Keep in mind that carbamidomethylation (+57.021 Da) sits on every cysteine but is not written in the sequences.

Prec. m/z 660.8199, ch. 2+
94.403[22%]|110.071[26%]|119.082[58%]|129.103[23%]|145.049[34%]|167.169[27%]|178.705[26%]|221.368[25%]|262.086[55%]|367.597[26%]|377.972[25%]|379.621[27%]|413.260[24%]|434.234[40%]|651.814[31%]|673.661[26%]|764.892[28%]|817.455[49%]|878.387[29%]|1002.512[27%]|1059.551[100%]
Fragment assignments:
m/z 262.086: b2
m/z 434.234: y4
m/z 651.814: precursor-H2O^2+
m/z 817.455: y8
m/z 1059.551: y11
First choice: TCGGQGQVVASTR
Confidence in the match: fairly confident, 90%
Monoisotopic mass: 1319.6252 Da
Mass error: +0.0 ppm
Explained intensity: 38%
Cleavages seen: 3 of 12
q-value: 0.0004
Precursor neutral mass: 1319.625 Da

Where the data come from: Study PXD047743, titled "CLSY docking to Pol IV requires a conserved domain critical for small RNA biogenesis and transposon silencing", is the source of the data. The material is from Arabidopsis thaliana. The sample: material: flowers, immunoprecipitated. Proteins were subjected to digestion with trypsin. Mass spectrometer: Q Exactive.